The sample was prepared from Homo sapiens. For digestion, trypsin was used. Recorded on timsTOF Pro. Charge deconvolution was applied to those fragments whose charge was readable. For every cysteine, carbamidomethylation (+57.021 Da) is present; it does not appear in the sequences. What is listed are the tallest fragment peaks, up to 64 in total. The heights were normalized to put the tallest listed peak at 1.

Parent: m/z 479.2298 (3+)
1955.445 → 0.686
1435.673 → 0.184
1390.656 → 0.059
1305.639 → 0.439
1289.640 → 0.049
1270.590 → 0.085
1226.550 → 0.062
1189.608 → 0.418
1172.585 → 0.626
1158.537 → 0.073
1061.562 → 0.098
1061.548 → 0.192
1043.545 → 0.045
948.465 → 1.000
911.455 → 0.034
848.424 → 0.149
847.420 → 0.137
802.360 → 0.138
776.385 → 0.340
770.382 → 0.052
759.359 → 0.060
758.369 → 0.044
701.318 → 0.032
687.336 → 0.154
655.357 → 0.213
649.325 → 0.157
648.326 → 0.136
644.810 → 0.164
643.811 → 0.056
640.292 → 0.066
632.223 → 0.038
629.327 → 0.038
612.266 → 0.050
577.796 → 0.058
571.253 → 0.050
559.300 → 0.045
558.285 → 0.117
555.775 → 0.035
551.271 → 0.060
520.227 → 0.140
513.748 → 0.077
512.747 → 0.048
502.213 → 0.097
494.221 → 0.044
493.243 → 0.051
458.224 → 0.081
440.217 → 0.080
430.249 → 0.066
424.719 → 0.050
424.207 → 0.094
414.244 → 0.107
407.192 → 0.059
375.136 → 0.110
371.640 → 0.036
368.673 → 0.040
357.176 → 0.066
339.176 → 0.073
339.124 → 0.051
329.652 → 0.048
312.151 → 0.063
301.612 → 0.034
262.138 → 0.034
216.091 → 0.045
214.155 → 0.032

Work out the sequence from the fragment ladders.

The precursor ion at m/z 479.2298 carries charge 3+, so its neutral mass is 1434.668 Da.

In the y series, reading runs from the C-terminus and begins at water plus a proton (19.018):
y2 262.138: +243.120 = a gap consistent with D + K, or G + W, or R + S
y4 520.227: +258.089 = maybe E + E
y5 648.326: +128.099 = K
y6 776.385: +128.059 = Q
y7 847.420: +71.035 = A
y8 948.465: +101.045 = T
y9 1061.548: +113.083 = L/I
y10 1189.608: +128.060 = Q
Mass difference, last y ion to MH+: 246.07 = a gap consistent with D + M

What the steps support is <gap 246.07>QLTAQK<gap 258.089><gap 243.120>; they leave the rest open. L stands for leucine or isoleucine, which have the same mass.

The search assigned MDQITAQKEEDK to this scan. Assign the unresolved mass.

246.07 Da is MD, whose residues add up to 246.067.
258.089 Da is EE, whose residues add up to 258.085.
243.120 Da is DK, whose residues add up to 243.122.
The peptide's calculated mass is 1434.666 Da.

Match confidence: 99%
Fragment matches: {"y8+": 948.465, "y10-NH3+": 1172.585, "y10+": 1189.608, "y6+": 776.385, "y9+": 1061.548, "precursor+": 1435.673, "y7+ M+1": 848.424, "y4+": 520.227, "y7+": 847.420, "y5+": 648.326, "b3+": 375.136, "y4-H2O+": 502.213, "y7++": 424.207, "internal DQIT": 458.224, "internal DQI": 357.176, "y6-NH3+": 759.359, "y11-H2O++": 643.811, "b5-H2O+": 571.253, "y9-H2O+": 1043.545, "y6-H2O+": 758.369, "y2+": 262.138}